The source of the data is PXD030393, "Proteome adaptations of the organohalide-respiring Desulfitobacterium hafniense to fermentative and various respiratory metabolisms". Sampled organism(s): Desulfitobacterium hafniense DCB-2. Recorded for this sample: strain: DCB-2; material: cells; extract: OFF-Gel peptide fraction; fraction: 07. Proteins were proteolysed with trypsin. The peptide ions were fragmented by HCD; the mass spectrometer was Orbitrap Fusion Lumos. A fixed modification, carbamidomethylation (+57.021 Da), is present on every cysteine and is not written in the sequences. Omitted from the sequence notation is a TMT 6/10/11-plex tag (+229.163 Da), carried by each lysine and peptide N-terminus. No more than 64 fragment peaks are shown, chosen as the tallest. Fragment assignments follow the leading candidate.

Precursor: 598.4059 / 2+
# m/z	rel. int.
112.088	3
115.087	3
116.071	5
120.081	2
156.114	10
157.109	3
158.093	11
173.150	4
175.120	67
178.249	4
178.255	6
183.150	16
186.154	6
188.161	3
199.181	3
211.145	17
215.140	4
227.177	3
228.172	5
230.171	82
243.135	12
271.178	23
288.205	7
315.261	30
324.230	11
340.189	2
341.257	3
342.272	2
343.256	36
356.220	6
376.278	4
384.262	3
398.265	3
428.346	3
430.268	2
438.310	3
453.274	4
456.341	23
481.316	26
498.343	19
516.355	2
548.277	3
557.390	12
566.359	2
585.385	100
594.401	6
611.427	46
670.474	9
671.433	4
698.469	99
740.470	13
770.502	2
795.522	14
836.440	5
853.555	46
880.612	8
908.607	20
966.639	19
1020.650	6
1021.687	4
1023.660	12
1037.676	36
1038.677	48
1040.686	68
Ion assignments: 585.39 [b3]; 698.47 [b4]; 230.17 [cleaved tag]; 175.12 [y1]; 853.56 [y7]; 611.43 [y5]; 343.26 [b1]; 315.26 [a1]; 481.32 [y4-NH3]; 456.34 [b2]; 271.18 [y2-NH3]; 908.61 [b6]; 498.34 [y4]; 211.15 [internal LP]; 183.15 [internal LP-CO]; 795.52 [b5]; 740.47 [y6]; 557.39 [a3]; 243.14 [internal LE]; 158.09 [y1-NH3]; 324.23 [internal LPI]; 670.47 [a4]; 880.61 [a6]; 288.21 [y2]; 594.40 [y5-NH3]; 356.22 [internal LEL]; 215.14 [internal LE-CO]; 1021.69 [b7]; 453.27 [internal LELP]; 227.18 [internal IL]; 199.18 [internal IL-CO]; 112.09 [immonium R-NH3]; 428.35 [a2]; 384.26 [y3-NH3]; 157.11 [y1-H2O]; 340.19 [internal ELP]
Rank 1: ILELPILR
Confidence in the match: secure, 99%
Chemical formula: C54[13C]4H103N12[15N]O13
Precursor error: +5.8 ppm
Share of listed intensity explained: 74%
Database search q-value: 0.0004
Protein match: Chromosome segregation ATPase-like protein (Dhaf_2035, B8FRF7)
Observed mass: 1194.797 Da